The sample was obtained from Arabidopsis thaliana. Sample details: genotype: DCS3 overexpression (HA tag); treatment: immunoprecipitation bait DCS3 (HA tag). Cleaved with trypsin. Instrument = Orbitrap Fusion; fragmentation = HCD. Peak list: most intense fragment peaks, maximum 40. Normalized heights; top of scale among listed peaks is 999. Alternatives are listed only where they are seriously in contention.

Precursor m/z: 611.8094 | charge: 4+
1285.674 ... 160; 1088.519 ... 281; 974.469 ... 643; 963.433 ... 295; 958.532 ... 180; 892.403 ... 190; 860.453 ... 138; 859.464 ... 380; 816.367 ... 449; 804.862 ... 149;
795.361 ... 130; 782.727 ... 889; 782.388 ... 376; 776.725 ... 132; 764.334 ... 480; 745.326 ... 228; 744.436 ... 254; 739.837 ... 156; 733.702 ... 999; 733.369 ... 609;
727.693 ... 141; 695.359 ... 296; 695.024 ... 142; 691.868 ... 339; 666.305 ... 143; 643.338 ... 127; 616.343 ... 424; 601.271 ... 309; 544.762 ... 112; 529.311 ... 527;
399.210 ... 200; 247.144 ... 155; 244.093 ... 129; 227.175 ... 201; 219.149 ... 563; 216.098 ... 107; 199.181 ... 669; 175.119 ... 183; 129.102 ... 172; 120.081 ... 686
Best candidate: VFDMNRLDAPPTEVDKSPGSIR, 99%
Mods: none | Formula: C105H170N30O35S | Monoisotopic mass: 2443.2166 Da | Precursor mass error: -3.3 ppm | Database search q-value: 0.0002 | Protein: Serine-threonine kinase receptor-associated protein (At1g52730, Q9SSS7) | Protein positions: 128-149 | Taxon: Arabidopsis thaliana | Observed mass: 2443.208 Da | Order not fixed by the main ion series: M4-A9, P11-E13, P18-I21
Explained peaks:
Imm-F 120.08
y1 175.12
a2 219.15
b2 247.14
y5 529.31
y6 616.34
y12 2+ 643.34
y13 2+ 691.87
y19 3+ 695.02
y19 3+ isotope 695.36
y20 3+ 733.37
y20 3+ isotope 733.70
y7 744.44
y21 3+ 782.39
y21 3+ isotope 782.73
y8 859.46
y9 958.53
y12 1285.67